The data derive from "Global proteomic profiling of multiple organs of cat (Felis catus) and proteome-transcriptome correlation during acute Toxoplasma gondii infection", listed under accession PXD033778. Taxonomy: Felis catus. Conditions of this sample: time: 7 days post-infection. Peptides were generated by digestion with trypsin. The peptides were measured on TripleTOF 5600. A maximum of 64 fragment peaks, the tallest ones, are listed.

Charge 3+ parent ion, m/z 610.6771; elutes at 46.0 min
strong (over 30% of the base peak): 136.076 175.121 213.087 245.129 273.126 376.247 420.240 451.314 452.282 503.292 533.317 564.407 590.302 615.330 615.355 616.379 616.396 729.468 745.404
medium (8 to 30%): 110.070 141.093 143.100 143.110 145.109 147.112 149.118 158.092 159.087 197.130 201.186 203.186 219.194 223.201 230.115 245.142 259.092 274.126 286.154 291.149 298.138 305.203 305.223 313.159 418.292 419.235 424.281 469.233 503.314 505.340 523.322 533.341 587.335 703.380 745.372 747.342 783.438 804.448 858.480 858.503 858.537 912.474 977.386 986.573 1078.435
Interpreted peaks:
158.092,y1-NH3
175.121,y1
420.240,b1
503.292,y4
533.317,b2
616.379,y5
729.468,y6
745.404,b4
858.503,y7
986.573,y8
Rank 1: [+304.2054]-DLPDVQELITQVR
Match probability: 99%
Modifications: an iTRAQ 8-plex tag on the N-terminus; Calculated monoisotopic mass: 1829.0201 Da; Precursor mass error: -5.8 ppm; Matched intensity: 27%; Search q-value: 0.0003; Source protein: Signal recognition particle subunit SRP68 (SRP68, A0ABI7XYM5); Taxon: Felis catus; Stretches of unproven order: P3-D4, T10-V12